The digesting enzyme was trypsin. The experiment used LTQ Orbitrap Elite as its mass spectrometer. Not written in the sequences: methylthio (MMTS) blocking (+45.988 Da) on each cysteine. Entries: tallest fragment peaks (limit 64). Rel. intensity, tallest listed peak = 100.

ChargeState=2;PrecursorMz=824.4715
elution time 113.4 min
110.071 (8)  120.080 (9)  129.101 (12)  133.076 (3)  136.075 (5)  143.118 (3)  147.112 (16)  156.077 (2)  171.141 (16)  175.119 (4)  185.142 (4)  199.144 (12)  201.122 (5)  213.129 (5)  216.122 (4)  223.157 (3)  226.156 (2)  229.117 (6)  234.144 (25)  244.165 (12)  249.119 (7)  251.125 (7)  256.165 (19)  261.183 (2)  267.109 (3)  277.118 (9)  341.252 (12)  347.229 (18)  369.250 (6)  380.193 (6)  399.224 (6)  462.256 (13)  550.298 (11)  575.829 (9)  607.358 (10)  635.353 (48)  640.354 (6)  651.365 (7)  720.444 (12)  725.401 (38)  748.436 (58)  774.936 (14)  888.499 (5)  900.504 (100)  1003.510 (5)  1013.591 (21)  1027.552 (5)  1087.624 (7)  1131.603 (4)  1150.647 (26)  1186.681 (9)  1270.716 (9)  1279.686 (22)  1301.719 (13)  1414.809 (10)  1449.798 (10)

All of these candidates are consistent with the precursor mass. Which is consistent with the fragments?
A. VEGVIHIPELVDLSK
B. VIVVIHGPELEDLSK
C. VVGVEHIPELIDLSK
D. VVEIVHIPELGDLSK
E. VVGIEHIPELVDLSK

Answer: E
The counts of b and y ions that match are 17 for A, 9 for B, 13 for C, 12 for D and 23 for E.

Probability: 99%
Interpreted peaks:
- y1+, 147.112
- y2+, 234.144
- y3+, 347.229
- y4+, 462.256
- y8+, 900.504
- y9+, 1013.591
- y10+, 1150.647
- y10++, 575.829
- y11+, 1279.686
- y11++, 640.354
- y13+, 1449.798
- y13++, 725.401
- y14++, 774.936
- b2+, 199.144
- b3+, 256.165
- b4+, 369.250
- b6+, 635.353
- b7+, 748.436
- b10+, 1087.624
- b11+, 1186.681
- b12+, 1301.719
- b12++, 651.365
- b13+, 1414.809
- y1-H2O+, 129.101
- a4+, 341.252
- a6+, 607.358
- a7+, 720.444
- int. LS, 201.122
- int. DL, 229.117
- int. EH, 267.109
- int. IEH, 380.193
- int. VGIE, 399.224
- imm. H, 110.071